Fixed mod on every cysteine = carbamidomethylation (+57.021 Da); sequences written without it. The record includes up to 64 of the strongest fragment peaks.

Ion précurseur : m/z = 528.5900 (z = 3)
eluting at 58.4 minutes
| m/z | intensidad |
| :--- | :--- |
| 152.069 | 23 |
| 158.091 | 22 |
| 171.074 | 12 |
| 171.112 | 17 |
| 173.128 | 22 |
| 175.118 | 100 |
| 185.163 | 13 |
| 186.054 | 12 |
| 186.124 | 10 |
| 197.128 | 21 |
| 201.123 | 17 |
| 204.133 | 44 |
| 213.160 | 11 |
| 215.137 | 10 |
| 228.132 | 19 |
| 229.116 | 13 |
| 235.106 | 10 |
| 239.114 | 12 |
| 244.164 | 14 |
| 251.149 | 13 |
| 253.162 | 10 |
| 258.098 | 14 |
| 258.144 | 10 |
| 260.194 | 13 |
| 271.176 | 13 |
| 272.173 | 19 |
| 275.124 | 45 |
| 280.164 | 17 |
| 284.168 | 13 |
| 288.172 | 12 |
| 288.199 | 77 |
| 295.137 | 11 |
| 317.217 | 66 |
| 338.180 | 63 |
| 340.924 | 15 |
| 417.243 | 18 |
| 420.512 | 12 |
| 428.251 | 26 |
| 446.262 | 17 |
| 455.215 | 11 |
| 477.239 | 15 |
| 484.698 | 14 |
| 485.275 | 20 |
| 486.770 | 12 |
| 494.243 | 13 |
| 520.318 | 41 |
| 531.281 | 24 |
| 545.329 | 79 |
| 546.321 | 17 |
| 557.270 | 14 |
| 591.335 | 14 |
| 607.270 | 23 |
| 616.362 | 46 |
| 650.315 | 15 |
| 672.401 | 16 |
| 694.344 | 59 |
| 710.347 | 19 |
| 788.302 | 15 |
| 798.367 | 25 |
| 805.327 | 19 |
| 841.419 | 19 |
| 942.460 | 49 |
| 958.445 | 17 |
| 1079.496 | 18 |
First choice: [Acetyl]-IWYHTFYNELR (prob. 0.90)
PTMs: acetylation on the N-terminus
Calculated mass: 1582.7569 Da
Mass error: -5.5 ppm
Backbone bonds with an ion: 8 of 10
From protein: Beta-actin-like protein 2 (ACTBL2, Q562R1)
Organism: Homo sapiens
Neutral mass: 1582.748 Da
Order not shown by the fragments: I1-Y3
Matched peaks: [(175.118, "y1"), (288.199, "y2"), (694.344, "y5"), (942.460, "y7"), (531.281, "y4"), (158.091, "y1-NH3"), (841.419, "y6"), (417.243, "y3"), (1079.496, "y8"), (477.239, "a3"), (271.176, "y2-NH3")]

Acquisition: Sampled organism(s): Homo sapiens. Conditions of this sample: material: monocyte culture supernatant (secretome); method: SDS-PAGE in-gel digest, nanoLC-MS/MS Q Exactive HCD, label-free. Enzyme used for proteolysis: trypsin. Ions fragmented via HCD.